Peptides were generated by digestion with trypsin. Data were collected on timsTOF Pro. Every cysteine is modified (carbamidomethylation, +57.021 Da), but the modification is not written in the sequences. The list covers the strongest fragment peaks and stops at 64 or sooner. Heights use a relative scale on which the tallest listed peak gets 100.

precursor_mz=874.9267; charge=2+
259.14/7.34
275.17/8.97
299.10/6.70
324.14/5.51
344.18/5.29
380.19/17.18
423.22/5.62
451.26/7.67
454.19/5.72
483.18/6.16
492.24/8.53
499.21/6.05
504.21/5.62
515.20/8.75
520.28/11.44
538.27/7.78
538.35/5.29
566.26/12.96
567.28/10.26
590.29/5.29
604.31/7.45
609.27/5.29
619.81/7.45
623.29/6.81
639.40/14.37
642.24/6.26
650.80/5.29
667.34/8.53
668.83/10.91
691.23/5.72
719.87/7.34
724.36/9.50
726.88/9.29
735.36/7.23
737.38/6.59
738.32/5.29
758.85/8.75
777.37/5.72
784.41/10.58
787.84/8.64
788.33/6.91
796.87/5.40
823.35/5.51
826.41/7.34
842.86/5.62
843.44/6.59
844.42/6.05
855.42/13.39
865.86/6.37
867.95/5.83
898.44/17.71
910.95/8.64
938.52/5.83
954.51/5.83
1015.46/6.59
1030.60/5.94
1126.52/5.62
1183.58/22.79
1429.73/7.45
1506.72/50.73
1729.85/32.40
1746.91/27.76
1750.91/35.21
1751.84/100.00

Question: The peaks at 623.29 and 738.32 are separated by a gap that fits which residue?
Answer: Difference 115.03, in line with aspartate (D) (residue mass 115.03).

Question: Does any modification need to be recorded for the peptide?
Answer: None to report.

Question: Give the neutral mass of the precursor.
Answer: 1747.839 Da; that is (m/z − 1.00728) times 2.

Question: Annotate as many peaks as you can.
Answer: 520.28: y4; 898.44: y7 +YTN; 1183.58: y10 +GDL; 1506.72: y12 +HW; 380.19: b3 +LEH; 566.26: b4 +W; 623.29: b5 +G; 738.32: b6 +D; 492.24: internal LYTN

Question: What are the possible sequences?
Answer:
1) LEHWGDLYTNITMR (confidence 99%)

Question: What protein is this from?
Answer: Iron complex outermembrane recepter protein (SAMN05444388_104265, A0A1M5MQV2), residues 172 to 185 (not unique: other genes encoding it, 1).

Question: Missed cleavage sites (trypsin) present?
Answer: No site was missed.

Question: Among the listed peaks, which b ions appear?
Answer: b3, b4, b5 and b6.

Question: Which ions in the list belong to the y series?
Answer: y4, y7, y10 and y12.